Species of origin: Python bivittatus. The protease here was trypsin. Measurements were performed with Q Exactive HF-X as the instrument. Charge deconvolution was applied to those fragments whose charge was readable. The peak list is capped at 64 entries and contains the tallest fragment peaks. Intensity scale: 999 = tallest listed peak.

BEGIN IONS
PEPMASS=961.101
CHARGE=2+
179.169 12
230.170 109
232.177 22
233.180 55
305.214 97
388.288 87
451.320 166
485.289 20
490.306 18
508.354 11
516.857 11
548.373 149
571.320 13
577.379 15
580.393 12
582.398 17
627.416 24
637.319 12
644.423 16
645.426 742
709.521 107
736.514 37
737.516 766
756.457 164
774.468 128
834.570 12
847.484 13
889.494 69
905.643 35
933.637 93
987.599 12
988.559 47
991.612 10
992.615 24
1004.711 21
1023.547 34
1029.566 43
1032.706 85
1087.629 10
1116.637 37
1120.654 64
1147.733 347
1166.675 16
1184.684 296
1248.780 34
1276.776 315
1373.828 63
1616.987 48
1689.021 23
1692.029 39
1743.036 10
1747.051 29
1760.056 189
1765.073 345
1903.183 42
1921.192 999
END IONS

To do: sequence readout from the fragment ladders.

Precursor record: m/z 961.101 | charge 2+ | neutral mass 1920.187 Da.

y series, read from the C-terminus, beginning at water plus a proton (19.018):
y1 451.320: +432.302 = K(+304.21)
y2 548.373: +97.053 = P
y3 645.426: +97.053 = P
y4 774.468: +129.042 = E
y5 889.494: +115.026 = D
y6 988.559: +99.065 = V
y7 1087.629: +99.070 = V
y8 1184.684: +97.055 = P
From the last y ion up to MH+: 736.51 = K(+304.21) with the terminal +304.21

Take a proton (1.007) as the start and read the b series from the N-terminus:
b1 737.516: +736.509 = K(+304.21) with the terminal +304.21
b2 834.570: +97.054 = P
b3 933.637: +99.067 = V
b4 1032.706: +99.069 = V
b5 1147.733: +115.027 = D
b6 1276.776: +129.043 = E
b7 1373.828: +97.052 = P
Delta (MH+ - H2O - last b): 529.36 = a gap, perhaps K(+304.21) + P

The spectrum matches (+304.21)-K(+304.21)PVVDEPPK(+304.21), whose calculated mass is 1920.187 Da.

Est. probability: 99%
Assignments:
y1 451.320
y2 548.373
y3 645.426
y4 774.468
y5 889.494
y6 988.559
y7 1087.629
y8 1184.684
b1 737.516
b2 834.570
b3 933.637
b4 1032.706
b4++ 516.857
b5 1147.733
b6 1276.776
b7 1373.828
y3-H2O 627.416
y4-H2O 756.457
y8-H2O 1166.675
a1 709.521
a3 905.643
a4 1004.711
a6 1248.780
parent 1921.192
internal PVVDEP 637.319
cleaved tag 305.214